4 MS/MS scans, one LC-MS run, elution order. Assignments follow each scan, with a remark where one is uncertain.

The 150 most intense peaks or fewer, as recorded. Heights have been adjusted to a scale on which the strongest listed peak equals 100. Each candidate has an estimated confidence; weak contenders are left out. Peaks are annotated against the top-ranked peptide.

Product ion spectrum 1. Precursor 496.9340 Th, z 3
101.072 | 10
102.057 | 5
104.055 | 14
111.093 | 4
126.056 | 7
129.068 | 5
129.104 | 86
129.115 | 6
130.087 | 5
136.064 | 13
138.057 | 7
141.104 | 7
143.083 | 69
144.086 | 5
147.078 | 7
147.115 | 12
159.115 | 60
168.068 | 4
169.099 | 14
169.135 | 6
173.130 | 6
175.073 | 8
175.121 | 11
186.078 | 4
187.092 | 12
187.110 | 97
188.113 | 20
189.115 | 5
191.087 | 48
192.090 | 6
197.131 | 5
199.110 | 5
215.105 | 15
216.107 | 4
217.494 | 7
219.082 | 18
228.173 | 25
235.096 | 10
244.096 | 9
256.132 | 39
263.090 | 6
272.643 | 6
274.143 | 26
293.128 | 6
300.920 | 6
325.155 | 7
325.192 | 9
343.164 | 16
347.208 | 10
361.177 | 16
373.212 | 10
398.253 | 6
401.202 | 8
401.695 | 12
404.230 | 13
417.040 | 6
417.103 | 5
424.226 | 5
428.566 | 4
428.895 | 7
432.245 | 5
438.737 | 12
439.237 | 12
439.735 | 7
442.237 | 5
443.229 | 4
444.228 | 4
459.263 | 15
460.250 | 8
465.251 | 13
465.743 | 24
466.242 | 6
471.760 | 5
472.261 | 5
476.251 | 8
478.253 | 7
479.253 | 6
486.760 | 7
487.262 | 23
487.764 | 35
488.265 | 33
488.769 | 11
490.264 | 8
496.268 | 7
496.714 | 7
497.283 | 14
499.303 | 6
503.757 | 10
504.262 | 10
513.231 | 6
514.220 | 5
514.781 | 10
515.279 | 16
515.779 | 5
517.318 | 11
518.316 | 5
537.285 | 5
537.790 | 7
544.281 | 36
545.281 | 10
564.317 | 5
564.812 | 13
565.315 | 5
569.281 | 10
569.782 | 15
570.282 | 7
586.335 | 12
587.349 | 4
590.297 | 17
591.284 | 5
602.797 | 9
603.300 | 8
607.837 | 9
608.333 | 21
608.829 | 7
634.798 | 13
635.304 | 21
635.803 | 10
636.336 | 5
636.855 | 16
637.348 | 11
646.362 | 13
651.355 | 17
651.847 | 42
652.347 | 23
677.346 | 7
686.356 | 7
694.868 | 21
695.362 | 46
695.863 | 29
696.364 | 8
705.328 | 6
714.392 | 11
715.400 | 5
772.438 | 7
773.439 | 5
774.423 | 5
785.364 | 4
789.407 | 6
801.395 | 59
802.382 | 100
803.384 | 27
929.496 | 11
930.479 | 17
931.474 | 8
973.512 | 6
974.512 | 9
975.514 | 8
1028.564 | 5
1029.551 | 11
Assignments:
175.12  y(1)
347.21  y(3)
476.25  y(4)
590.30  y(5)
705.33  y(6)
802.38  y(7)
401.70  y(7)^2
930.48  y(8)
465.74  y(8)^2
1029.55  y(9)
515.28  y(9)^2
564.81  y(10)^2
608.33  y(11)^2
651.85  y(12)^2
695.36  y(13)^2
187.11  b(2)
274.14  b(3)
361.18  b(4)
460.25  b(5)
785.36  y(7)-NH3
686.36  y(13)-H2O^2
169.10  b(2)-H2O
256.13  b(3)-H2O
343.16  b(4)-H2O
442.24  b(5)-H2O
159.12  a(2)
373.21  internal-SSVV
102.06  immonium E
129.12  immonium R
188.11  b(2) isotope
189.12  b(2) 2nd isotope
466.24  y(8)^2 isotope
515.78  y(9)^2 isotope
565.32  y(10)^2 isotope
608.83  y(11)^2 isotope
652.35  y(12)^2 isotope
695.86  y(13)^2 isotope
696.36  y(13)^2 2nd isotope
803.38  y(7) isotope
931.47  y(8) isotope
Top hit: VSSSVVKPN[+0.9840]NEATR
Probability: 95%
Next best: -

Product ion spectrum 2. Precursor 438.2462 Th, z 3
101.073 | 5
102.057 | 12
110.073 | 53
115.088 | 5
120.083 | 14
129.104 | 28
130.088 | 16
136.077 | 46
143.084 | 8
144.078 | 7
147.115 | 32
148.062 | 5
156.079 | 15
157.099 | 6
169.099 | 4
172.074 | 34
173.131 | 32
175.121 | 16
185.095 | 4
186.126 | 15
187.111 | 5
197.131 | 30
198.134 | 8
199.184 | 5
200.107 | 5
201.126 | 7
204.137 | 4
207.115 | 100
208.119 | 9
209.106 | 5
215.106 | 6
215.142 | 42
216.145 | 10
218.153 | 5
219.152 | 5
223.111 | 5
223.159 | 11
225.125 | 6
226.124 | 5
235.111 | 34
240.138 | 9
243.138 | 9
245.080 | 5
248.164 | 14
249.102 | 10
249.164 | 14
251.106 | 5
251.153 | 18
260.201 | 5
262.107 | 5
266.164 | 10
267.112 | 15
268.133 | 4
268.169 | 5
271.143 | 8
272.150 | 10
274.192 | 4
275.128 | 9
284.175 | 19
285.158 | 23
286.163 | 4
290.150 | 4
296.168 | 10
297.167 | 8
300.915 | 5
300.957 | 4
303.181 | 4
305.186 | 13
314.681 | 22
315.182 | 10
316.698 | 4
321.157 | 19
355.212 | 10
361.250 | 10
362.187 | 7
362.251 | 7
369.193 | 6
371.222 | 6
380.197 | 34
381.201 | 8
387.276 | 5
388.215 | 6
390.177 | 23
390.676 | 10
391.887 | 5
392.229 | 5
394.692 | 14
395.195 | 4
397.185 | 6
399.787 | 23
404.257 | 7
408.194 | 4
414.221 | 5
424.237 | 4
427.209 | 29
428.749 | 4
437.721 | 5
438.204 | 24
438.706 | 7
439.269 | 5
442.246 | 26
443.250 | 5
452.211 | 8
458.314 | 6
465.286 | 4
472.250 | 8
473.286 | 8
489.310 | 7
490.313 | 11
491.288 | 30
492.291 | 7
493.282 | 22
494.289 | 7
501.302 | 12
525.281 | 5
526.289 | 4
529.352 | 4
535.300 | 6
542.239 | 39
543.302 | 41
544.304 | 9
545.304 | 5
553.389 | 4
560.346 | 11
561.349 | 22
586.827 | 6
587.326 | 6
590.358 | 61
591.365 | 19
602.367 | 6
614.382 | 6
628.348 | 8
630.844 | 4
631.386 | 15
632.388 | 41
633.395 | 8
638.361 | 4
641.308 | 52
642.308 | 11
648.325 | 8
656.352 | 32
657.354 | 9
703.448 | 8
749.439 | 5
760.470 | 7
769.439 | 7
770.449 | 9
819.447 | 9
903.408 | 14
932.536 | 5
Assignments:
147.12  y(1)
284.18  y(2)
355.21  y(3)
442.25  y(4)
543.30  y(5)
272.15  y(5)^2
819.45  y(7)
932.54  y(8)
535.30  y(9)^2
243.14  b(2)
380.20  b(3)
493.28  b(4)
656.35  b(5)
769.44  b(6)
129.10  y(1)-H2O
130.09  y(1)-NH3
266.16  y(2)-H2O
424.24  y(4)-H2O
525.28  y(5)-H2O
638.36  y(6)-H2O
225.13  b(2)-H2O
362.19  b(3)-H2O
215.14  a(2)
465.29  a(4)
397.19  internal-TSAH
414.22  internal-HLY
102.06  immonium E
110.07  immonium H
136.08  immonium Y
216.15  a(2) isotope
381.20  b(3) isotope
443.25  y(4) isotope
494.29  b(4) isotope
526.29  y(5)-H2O isotope
544.30  y(5) isotope
545.30  y(5) 2nd isotope
657.35  b(5) isotope
770.45  b(6) isotope
Top hit: IEHLYLTSAHK as its M+1 isotope
Probability: 99%
Next best: -

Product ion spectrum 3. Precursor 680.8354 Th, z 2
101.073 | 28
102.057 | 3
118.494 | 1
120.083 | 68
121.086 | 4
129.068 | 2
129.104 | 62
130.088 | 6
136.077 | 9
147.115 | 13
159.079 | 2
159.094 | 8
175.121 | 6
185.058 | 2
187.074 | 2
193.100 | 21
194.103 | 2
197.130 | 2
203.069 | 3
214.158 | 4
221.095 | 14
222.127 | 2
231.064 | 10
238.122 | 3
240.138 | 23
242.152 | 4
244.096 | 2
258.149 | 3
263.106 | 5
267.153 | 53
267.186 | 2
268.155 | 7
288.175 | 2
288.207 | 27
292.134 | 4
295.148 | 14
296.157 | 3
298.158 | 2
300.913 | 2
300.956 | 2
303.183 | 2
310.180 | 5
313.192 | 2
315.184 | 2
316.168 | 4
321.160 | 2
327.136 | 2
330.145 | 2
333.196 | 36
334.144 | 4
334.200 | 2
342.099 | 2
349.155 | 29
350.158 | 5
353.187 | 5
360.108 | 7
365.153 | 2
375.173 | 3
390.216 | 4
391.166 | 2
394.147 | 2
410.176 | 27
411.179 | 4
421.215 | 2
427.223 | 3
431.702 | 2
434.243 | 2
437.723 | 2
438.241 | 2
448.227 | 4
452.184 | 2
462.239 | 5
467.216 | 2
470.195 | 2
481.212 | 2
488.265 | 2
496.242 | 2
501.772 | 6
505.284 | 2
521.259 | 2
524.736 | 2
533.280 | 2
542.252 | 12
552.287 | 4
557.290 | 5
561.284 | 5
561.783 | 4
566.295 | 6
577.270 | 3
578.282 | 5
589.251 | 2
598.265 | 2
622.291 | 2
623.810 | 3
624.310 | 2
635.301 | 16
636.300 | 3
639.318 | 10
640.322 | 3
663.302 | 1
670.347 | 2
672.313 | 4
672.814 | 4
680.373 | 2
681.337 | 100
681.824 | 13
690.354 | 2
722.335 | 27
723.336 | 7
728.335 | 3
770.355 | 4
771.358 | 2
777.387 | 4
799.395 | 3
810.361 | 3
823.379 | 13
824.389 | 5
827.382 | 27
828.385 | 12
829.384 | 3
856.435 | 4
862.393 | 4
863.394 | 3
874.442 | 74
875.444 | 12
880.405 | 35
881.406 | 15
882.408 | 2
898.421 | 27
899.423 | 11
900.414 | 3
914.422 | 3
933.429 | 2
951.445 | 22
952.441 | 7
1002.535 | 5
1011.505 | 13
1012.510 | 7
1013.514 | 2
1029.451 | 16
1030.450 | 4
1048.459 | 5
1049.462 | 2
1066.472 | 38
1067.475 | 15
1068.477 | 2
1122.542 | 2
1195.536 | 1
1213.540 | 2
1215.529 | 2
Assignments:
147.12  y(1)
310.18  y(2)
438.24  y(3)
552.29  y(4)
639.32  y(5)
770.36  y(6)
827.38  y(7)
898.42  y(8)
1011.51  y(9)
221.10  b(2)
349.16  b(3)
462.24  b(4)
533.28  b(5)
1213.54  b(11)
129.10  y(1)-H2O
130.09  y(1)-NH3
421.22  y(3)-NH3
622.29  y(5)-NH3
810.36  y(7)-NH3
880.41  y(8)-H2O
1122.54  y(10)-NH3
561.28  y(10)-H2O^2
1195.54  b(11)-H2O
193.10  a(2)
321.16  a(3)
434.24  a(4)
505.28  a(5)
242.15  internal-LAG
313.19  internal-QLA
330.15  internal-SNQ
101.07  immonium Q
136.08  immonium Y
194.10  a(2) isotope
350.16  b(3) isotope
561.78  y(10)-H2O^2 isotope
640.32  y(5) isotope
771.36  y(6) isotope
828.39  y(7) isotope
829.38  y(7) 2nd isotope
881.41  y(8)-H2O isotope
882.41  y(8)-H2O 2nd isotope
899.42  y(8) isotope
1012.51  y(9) isotope
1013.51  y(9) 2nd isotope
Top hit: GYQLAGMSNQYK as its M+1 isotope
Probability: 99%
Next best: -

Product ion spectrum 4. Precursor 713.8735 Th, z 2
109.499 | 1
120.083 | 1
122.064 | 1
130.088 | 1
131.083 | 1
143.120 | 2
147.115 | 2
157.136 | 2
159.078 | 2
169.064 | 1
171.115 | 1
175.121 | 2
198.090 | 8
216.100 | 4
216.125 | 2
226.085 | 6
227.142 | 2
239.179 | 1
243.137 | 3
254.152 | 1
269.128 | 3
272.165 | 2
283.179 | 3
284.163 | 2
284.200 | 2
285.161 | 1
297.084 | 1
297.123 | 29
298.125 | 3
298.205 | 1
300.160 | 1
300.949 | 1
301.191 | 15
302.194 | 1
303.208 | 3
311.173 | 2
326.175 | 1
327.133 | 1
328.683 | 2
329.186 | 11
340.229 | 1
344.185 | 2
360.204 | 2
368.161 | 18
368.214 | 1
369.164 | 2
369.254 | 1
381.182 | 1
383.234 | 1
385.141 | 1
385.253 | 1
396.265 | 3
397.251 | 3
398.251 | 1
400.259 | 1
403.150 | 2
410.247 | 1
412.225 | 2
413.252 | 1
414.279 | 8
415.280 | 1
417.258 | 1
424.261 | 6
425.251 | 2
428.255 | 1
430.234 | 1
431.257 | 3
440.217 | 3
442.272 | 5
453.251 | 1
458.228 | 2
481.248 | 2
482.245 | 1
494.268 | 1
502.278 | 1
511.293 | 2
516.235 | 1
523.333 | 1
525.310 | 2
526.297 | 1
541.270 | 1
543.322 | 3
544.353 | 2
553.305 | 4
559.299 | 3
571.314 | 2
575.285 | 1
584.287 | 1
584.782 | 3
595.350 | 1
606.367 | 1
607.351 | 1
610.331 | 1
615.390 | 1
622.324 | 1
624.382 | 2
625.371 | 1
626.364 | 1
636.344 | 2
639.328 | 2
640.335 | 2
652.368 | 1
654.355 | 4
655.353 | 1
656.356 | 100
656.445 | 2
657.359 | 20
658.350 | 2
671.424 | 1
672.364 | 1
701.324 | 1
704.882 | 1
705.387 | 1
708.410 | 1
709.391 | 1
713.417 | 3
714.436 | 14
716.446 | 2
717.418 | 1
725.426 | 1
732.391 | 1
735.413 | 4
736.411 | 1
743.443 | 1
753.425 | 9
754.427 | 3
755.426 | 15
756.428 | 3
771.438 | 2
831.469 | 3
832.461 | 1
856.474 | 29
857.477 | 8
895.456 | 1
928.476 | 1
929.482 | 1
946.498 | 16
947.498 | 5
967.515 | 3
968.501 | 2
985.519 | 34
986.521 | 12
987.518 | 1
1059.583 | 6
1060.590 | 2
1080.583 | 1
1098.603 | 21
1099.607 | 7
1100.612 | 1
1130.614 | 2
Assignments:
147.12  y(1)
303.21  y(3)
544.35  y(5)
615.39  y(6)
716.45  y(7)
831.47  y(8)
946.50  y(9)
1059.58  y(10)
1130.61  y(11)
169.06  b(2)
226.09  b(3)
297.12  b(4)
368.16  b(5)
481.25  b(6)
130.09  y(1)-NH3
198.09  a(3)
269.13  a(4)
453.25  a(6)
285.16  internal-QGV
300.16  internal-AID
403.15  internal-DDTA
298.13  b(4) isotope
369.16  b(5) isotope
947.50  y(9) isotope
1060.59  y(10) isotope
Top hit: AN[-17.0265]GAAIDDTAIQGVK
Probability: 70%
Next best: -

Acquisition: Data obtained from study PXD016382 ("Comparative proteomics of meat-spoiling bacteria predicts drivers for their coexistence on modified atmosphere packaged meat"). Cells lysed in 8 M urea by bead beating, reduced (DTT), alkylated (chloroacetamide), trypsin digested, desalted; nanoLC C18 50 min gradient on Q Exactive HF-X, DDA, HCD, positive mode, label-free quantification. Sample details: material: bacterial cells; medium: meat simulation medium; time: exponential growth phase. The protease used was trypsin. Run on Q Exactive HF-X, fragmented with HCD.